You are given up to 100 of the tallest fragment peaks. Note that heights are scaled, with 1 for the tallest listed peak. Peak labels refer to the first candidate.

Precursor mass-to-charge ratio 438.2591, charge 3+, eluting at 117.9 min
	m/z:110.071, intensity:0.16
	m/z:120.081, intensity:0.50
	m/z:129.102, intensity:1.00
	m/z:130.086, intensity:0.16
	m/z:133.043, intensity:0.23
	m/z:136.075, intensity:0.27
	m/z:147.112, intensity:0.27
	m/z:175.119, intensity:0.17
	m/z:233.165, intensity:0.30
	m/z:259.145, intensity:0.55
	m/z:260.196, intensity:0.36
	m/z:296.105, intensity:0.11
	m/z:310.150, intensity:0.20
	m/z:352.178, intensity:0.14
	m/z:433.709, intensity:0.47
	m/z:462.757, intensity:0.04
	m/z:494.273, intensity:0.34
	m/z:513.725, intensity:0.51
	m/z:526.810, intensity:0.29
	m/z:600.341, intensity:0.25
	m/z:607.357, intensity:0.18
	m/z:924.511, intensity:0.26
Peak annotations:
mz,ion
147.112,y1 +K
260.196,y2 +L
924.511,y8
462.757,y8^2
526.810,y9^2 +K
600.341,y10^2 +F
129.102,y1-18
130.086,y1-17
233.165,a2
110.071,imm. H
120.081,imm. F
Ranked matches:
  IFKGIHDLELK	99%
Calculated mass: 1311.7551 Da | Error: +0.3 ppm | Matched intensity: 53% | Bonds covered: 5 of 10 | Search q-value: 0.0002 | Protein match: Adhesin (PP_0765, Q88PT3) | Residues: 90-100 | Species: Pseudomonas putida | Order not fixed by the main ion series: G4-E9

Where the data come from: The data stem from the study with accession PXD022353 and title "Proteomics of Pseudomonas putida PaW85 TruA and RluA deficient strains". The sample derives from Pseudomonas putida KT2440. Sample conditions: strain: PaW85 (KT2440 isogenic); material: whole cells; genotype: wild type; medium: M9 glucose + casamino acids; time: mid-log phase. The proteins underwent trypsin digestion. Spectra were acquired on LTQ Orbitrap XL.